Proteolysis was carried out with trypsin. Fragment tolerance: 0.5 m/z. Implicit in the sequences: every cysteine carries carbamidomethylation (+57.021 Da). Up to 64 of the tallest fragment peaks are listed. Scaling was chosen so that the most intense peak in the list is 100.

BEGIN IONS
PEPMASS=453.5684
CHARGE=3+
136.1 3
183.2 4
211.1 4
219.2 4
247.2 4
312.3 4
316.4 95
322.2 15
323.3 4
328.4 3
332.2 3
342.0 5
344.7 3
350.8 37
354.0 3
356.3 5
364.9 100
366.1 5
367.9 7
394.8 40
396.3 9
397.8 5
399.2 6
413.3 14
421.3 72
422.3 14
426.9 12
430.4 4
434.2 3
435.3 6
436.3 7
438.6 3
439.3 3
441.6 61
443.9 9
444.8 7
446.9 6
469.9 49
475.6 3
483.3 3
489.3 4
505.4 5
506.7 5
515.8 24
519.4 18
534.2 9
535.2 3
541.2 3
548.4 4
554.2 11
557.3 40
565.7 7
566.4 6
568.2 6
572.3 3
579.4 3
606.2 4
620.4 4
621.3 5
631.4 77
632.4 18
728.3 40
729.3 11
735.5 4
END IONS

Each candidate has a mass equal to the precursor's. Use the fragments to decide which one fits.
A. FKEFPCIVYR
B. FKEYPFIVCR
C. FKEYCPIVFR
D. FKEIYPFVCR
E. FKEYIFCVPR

C, i.e. FKEYCPIVFR.

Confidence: secure, 99%
Annotation: 322.2 is y2, 421.3 is y3, 631.4 is y5, 316.4 is y5(2+), 396.3 is y6(2+), 568.2 is b4, 728.3 is b5, 364.9 is b5(2+), 413.3 is b6(2+), 469.9 is b7(2+), 519.4 is b8(2+), 136.1 is imm Y, 422.3 is y3 isotope, 632.4 is y5 isotope, 729.3 is b5 isotope